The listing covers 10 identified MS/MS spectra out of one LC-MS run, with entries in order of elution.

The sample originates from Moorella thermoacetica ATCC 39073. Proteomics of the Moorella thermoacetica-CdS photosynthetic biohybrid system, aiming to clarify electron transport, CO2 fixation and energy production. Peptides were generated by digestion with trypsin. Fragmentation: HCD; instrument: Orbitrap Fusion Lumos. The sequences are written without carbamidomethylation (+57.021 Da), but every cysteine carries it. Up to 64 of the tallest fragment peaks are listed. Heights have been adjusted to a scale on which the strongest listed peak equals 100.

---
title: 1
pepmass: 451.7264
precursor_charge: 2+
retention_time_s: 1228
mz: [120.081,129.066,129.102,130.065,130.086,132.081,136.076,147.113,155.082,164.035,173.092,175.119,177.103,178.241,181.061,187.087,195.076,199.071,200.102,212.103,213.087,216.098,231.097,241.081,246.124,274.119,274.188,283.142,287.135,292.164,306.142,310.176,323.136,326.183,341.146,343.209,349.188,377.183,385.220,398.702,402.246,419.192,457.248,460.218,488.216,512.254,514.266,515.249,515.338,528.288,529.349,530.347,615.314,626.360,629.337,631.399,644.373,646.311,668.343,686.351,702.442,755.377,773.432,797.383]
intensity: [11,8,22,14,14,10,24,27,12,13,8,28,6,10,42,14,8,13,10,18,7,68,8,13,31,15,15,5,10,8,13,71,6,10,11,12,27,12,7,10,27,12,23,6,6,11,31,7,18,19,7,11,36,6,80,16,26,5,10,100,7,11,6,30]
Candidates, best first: {"SWTANPAR": "high"}
Mods: none; Matched intensity: 19%; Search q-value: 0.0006; Observed mass: 901.438 Da
Annotated peaks:
* 629.34 = y6
* 246.12 = a2
* 175.12 = y1
* 457.25 = y4
* 528.29 = y5
* 274.12 = b2
* 343.21 = y3
* 326.18 = y3-NH3
Looks chimeric with: SQATGFYK (2+, m/z 451.23): y1 147.11, b2 216.10, b3 287.14, y2 310.18, y4 514.27, y5 615.31, y6 686.35

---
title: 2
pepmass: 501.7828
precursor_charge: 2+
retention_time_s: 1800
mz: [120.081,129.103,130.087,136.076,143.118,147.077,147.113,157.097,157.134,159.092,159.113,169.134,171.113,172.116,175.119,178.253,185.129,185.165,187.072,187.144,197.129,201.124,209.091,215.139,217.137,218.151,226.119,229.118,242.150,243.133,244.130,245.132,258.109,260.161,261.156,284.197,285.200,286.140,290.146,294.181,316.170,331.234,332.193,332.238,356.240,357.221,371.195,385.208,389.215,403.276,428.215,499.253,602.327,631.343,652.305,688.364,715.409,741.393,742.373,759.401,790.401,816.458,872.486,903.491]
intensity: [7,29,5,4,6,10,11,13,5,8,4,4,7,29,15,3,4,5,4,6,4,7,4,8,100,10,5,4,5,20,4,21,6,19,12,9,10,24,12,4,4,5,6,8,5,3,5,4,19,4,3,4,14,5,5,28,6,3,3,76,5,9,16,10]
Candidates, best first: {"VSTINEALR": "high"}
Mods: none; Matched intensity: 11%; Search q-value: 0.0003; Observed mass: 1001.551 Da
Annotated peaks:
* 260.16 = a3
* 175.12 = y1
* 602.33 = y5
* 903.49 = y8
* 816.46 = y7
* 715.41 = y6
* 159.11 = a2
Looks chimeric with: MLAGELGANK (2+, m/z 502.27): y1 147.11, b2 245.13, y2 261.16, b3 316.17, y3 332.19, y4 389.22, y6 631.34, y7 688.36, y8 759.40, y9 872.49

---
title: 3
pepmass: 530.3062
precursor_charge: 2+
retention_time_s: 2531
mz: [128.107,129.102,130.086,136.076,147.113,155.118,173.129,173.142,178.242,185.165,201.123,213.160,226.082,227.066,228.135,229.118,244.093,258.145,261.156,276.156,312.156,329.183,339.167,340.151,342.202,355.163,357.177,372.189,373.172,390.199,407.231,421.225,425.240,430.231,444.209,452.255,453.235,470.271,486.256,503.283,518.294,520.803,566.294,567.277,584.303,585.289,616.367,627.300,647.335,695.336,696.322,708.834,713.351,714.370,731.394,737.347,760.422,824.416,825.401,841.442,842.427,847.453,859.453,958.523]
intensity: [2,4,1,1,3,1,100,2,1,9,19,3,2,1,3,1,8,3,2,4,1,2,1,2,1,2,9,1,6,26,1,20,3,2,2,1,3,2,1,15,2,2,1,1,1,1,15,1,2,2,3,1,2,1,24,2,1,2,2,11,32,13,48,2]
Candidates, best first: {"VISLESAVNK": "high"}
Mods: none; Matched intensity: 9%; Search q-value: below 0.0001; Observed mass: 1058.598 Da
Annotated peaks:
* 847.45 = y8
* 185.17 = a2
* 129.10 = y1-H2O
* 147.11 = y1
* 213.16 = b2
* 647.34 = y6
* 518.29 = y5
* 261.16 = y2
* 760.42 = y7
* 130.09 = y1-NH3
Looks chimeric with: TVQDLINEK (2+, m/z 530.29): b2 201.12, y2 276.16, b3 329.18, y3 390.20, b4 444.21, y4 503.28, y5 616.37, y6 731.39, y7 859.45, y8 958.52

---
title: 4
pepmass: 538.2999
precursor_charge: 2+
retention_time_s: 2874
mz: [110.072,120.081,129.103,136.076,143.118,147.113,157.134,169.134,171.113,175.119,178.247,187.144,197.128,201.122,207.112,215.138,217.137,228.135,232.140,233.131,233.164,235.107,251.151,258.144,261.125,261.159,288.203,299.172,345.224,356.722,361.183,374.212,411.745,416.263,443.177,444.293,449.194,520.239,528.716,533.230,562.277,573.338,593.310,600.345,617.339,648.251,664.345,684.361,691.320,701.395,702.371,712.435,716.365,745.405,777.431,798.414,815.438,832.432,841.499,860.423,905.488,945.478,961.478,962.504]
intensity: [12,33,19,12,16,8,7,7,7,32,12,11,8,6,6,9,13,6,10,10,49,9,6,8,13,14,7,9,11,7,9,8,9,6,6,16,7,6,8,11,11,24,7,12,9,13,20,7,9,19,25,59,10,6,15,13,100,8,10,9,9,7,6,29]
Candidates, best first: {"GIGAIATIM[Oxidation]GR": "high"}
Mods: oxidation on M9; Matched intensity: 16%; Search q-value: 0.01; Observed mass: 1074.585 Da
Annotated peaks:
* 175.12 = y1
* 664.35 = y6
* 143.12 = a2
* 777.43 = y7
* 600.35 = y6-CH4SO
* 232.14 = y2
* 905.49 = y9
* 299.17 = b4
* 171.11 = b2
* 593.31 = y5
* 228.14 = b3

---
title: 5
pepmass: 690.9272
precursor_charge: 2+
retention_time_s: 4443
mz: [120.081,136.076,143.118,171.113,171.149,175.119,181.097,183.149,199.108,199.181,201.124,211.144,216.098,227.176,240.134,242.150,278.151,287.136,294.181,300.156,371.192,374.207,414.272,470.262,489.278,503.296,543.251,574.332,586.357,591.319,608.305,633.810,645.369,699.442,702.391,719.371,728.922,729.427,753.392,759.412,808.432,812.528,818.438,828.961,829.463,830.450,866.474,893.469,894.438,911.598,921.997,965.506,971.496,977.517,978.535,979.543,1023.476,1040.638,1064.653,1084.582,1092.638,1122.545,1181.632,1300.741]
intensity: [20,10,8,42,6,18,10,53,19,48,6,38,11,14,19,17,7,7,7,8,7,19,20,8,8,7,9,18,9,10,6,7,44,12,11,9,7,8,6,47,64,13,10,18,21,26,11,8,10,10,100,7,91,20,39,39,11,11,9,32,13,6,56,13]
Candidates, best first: {"VAAVEVLIATPAVK": "high"}
Mods: none; Matched intensity: 12%; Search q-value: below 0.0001; Observed mass: 1379.840 Da
Annotated peaks:
* 171.11 = b2
* 414.27 = y4
* 242.15 = b3
* 812.53 = y8
* 699.44 = y7
* 1040.64 = y10
* 911.60 = y9
* 586.36 = y6
* 470.26 = b5
* 143.12 = a2
Looks chimeric with: ILGEAERPLIFAGGGVQVSR (3+, m/z 690.39): y1 175.12, b2 227.18, y4 489.28, y6 645.37, y7 702.39, y8 759.41, y9 830.45, b8 866.47, y10 977.52, b10 1092.64, y13 1300.74

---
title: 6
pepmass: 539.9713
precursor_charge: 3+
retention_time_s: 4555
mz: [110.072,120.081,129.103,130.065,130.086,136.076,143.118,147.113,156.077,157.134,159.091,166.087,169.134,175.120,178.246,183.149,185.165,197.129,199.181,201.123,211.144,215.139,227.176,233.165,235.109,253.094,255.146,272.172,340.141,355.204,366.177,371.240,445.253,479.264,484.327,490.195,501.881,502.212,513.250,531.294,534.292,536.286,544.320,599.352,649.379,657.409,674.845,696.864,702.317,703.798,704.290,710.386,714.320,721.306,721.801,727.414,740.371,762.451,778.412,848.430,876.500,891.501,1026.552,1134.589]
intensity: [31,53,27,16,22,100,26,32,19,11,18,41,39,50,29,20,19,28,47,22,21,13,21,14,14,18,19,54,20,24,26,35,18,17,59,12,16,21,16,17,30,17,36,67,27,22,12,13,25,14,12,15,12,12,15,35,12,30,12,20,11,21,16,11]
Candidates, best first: {"ILDHLGLEQDLVPR": "very high"}
Mods: none; Matched intensity: 40%; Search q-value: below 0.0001; Observed mass: 1616.892 Da
Annotated peaks:
* 599.35 = y5
* 484.33 = y4
* 272.17 = y2
* 175.12 = y1
* 199.18 = a2
* 371.24 = y3
* 727.41 = y6
* 110.07 = imm H
* 762.45 = b7
* 534.29 = precursor-NH3 3+
* 649.38 = b6
* 366.18 = internal LDH
* 355.20 = y6-H2O 2+
* 891.50 = b8
* 227.18 = b2
* 255.15 = y2-NH3
* 479.26 = b4
* 1026.55 = y9
* 710.39 = y6-NH3
* 1134.59 = b10

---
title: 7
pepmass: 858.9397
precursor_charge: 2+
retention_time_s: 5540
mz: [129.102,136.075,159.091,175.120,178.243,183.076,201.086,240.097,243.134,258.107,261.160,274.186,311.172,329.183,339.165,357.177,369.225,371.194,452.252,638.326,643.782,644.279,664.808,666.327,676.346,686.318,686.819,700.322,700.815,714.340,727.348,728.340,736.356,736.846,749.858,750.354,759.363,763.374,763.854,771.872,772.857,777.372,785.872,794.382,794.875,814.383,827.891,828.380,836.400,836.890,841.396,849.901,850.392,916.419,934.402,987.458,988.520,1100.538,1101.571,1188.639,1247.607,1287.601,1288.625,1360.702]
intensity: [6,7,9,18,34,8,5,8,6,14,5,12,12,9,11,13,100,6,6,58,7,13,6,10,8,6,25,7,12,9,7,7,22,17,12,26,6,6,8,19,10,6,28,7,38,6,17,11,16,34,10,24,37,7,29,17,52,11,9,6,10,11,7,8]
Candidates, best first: {"EAGVLFIAYDPGDPPR": "high"}
Mods: none; Matched intensity: 31%; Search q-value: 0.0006; Observed mass: 1715.865 Da
Annotated peaks:
* 369.23 = y3
* 638.33 = y6
* 175.12 = y1
* 987.46 = y9
* 258.11 = b3
* 357.18 = b4
* 1100.54 = y10
* 339.17 = b4-H2O
* 1247.61 = y11
* 329.18 = a4
* 240.10 = b3-H2O
* 1360.70 = y12
* 183.08 = b2-H2O
* 916.42 = y8
* 136.08 = imm Y
* 452.25 = b5-H2O
* 201.09 = b2

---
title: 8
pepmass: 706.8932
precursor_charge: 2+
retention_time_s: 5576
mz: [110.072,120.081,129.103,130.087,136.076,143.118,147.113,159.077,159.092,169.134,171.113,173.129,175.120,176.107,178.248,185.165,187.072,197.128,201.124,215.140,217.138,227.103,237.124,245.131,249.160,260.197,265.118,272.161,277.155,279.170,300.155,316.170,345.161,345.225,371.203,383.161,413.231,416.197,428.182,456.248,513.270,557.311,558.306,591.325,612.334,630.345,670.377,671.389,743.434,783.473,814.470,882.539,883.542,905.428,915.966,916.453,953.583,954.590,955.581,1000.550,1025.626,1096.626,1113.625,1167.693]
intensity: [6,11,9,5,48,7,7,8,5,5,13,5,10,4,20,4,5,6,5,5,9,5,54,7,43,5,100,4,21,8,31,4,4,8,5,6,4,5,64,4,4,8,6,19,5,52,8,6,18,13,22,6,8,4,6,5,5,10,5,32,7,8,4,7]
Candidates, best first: {"LGEIWALPGESLK": "very high"}
Mods: none; Matched intensity: 27%; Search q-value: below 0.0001; Source protein: Nucleotidyl transferase (Moth_0757, Q2RKG4); Observed mass: 1411.772 Da
Annotated peaks:
* 630.35 = y6
* 1000.55 = y9
* 300.16 = b3
* 814.47 = y8
* 743.43 = y7
* 171.11 = b2
* 129.10 = y1-H2O
* 557.31 = y10 2+
* 147.11 = y1
* 143.12 = a2
* 159.09 = imm W
* 130.09 = y1-NH3
* 612.33 = y6-H2O
* 260.20 = y2
* 1113.63 = y10
* 272.16 = a3

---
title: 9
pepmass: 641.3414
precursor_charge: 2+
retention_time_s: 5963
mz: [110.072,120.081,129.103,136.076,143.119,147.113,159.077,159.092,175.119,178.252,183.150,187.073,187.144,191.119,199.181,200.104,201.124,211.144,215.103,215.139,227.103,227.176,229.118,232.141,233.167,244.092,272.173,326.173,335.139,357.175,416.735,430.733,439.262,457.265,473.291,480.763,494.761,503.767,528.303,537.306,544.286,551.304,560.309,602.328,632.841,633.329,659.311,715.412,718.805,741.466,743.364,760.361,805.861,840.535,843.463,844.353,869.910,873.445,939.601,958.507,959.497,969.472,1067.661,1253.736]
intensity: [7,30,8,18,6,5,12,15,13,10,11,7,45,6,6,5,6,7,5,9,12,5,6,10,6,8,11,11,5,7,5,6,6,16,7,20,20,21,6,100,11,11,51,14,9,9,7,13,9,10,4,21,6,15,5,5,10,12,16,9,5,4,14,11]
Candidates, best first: {"[Gln->pyro-Glu]-QVIDQLEQIGR": "high"}
Mods: cyclisation to pyroglutamate on the N-terminus; Matched intensity: 8%; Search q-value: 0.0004; Observed mass: 1280.668 Da
Annotated peaks:
* 602.33 = y5
* 175.12 = y1
* 715.41 = y6
* 232.14 = y2
* 958.51 = y8
* 843.46 = y7

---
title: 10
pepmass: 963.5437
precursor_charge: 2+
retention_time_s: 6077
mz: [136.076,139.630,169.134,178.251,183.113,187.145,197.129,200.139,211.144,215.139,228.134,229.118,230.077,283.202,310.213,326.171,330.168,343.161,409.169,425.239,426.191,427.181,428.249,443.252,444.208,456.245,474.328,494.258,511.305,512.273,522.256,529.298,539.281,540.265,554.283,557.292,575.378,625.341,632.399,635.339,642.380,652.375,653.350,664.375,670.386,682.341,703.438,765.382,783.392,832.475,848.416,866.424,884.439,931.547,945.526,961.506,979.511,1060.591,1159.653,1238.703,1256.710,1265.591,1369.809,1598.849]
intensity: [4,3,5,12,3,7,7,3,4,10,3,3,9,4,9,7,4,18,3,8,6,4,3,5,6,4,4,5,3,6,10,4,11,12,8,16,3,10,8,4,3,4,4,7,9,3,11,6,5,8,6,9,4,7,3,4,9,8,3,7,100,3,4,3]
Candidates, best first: {"LTIDNIPVEVEAGTTILK": "very high"}
Mods: none; Matched intensity: 70%; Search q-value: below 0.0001; Observed mass: 1925.073 Da
Annotated peaks:
* 1256.71 = y12
* 343.16 = internal IDN
* 557.29 = b5
* 540.27 = b5-NH3
* 539.28 = b5-H2O
* 703.44 = y7
* 215.14 = b2
* 670.39 = b6
* 310.21 = b3-H2O
* 230.08 = internal DN
* 425.24 = b4-H2O
* 632.40 = y6
* 554.28 = internal PVEVE
* 1060.59 = y10
* 832.48 = y8
* 1238.70 = y12-H2O
* 187.15 = a2
* 197.13 = b2-H2O
* 326.17 = internal PVE
* 931.55 = y9
* 444.21 = internal TIDN
* 443.25 = b4
* 456.25 = internal IDNI
* 529.30 = a5
* 653.35 = b6-NH3
* 211.14 = internal IP
* 1369.81 = y13
* 652.38 = b6-H2O
* 330.17 = internal TID
* 474.33 = y4
* 228.13 = internal NI
* 200.14 = internal NI-CO
* 229.12 = internal ID
* 1598.85 = y15
* 1159.65 = y11
* 575.38 = y5
* 642.38 = a6